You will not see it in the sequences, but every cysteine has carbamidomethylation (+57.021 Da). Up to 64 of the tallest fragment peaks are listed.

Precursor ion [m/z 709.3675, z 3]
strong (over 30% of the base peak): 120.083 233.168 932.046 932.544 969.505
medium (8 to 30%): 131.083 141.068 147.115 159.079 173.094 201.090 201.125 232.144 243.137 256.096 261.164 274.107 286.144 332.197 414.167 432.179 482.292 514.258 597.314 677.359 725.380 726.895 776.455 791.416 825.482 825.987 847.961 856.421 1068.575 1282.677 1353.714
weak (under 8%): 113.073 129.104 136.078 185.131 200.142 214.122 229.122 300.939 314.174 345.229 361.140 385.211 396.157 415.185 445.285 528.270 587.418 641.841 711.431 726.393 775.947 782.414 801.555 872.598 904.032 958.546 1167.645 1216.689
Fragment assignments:
* 232.144 = y2 +GR
* 345.229 = y3 +L
* 482.292 = y4 +H
* 597.314 = y5 +D
* 725.380 = y6 +Q
* 856.421 = y7 +M
* 969.505 = y8 +L
* 1068.575 = y9 +V
* 1167.645 = y10 +V
* 1282.677 = y11 +D
* 641.841 = y11++
* 1353.714 = y12 +A
* 677.359 = y12++
* 726.895 = y13++ +V
* 791.416 = y14++ +E
* 847.961 = y15++ +I
* 159.079 = b2 +GT
* 274.107 = b3 +D
* 361.140 = b4 +S
* 432.179 = b5 +A
* 782.414 = y14-H2O++
* 141.068 = b2-H2O
* 256.096 = b3-H2O
* 414.167 = b5-H2O
* 131.083 = a2
* 286.144 = internal VAD
* 314.174 = internal AIE
* 385.211 = internal VADV
* 415.185 = internal EVAD
Proposed peptide: GTDSAIEVADVVLMQDHLGR
Probability correct: 99%
Modifications: none | Elemental formula: C89H148N26O32S | Monoisotopic mass: 2125.0474 Da | Observed mass: 2125.081 Da

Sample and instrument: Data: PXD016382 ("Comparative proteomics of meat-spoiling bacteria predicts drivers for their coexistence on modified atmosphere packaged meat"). Experimental condition: material: bacterial cells; medium: meat simulation medium; time: exponential growth phase. enzyme=trypsin. Instrument used: Q Exactive HF-X. Fragmentation used: HCD.